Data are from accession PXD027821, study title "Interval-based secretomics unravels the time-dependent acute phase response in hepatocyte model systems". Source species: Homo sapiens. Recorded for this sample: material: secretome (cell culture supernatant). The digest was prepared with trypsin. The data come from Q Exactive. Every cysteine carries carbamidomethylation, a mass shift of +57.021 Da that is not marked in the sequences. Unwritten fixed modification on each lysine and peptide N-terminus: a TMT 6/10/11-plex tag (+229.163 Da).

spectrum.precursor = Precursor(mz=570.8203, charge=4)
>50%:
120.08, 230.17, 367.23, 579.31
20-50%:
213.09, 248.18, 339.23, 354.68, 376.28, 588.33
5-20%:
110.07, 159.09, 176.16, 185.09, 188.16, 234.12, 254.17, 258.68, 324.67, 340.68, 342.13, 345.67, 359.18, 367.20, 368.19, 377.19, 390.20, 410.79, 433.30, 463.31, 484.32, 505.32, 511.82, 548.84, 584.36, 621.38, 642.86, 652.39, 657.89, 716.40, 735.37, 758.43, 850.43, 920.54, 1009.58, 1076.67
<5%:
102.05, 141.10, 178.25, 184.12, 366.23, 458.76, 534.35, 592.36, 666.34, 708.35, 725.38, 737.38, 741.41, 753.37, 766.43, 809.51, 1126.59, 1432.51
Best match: HPDSSVNFAEFSKK
Est. probability: 98%
Mods: only the fixed ones
Calculated mass: 2279.2519 Da
Precursor mass error: +0.1 ppm
Matched intensity: 59%
Ions assigned: Imm-E 102.05 | Imm-H 110.07 | Imm-F 120.08 | b_1 2+ 184.12 | int. PD-CO 185.09 | int. PD 213.09 | whole tag 230.17 | b_4-H2O 2+ 324.67 | a_1 339.23 | y_5 3+ 366.23 | b_1 367.23 | b_5-H2O 2+ 368.19 | y_1 376.28 | b_5 2+ 377.19 | y_3 2+ 410.79 | y_4 2+ 484.32 | y_5 2+ 548.84 | b_3 579.31 | y_6 2+ 584.36 | y_7 2+ 657.89 | b_4 666.34 | a_5 725.38 | b_5-H2O 735.37 | b_5 753.37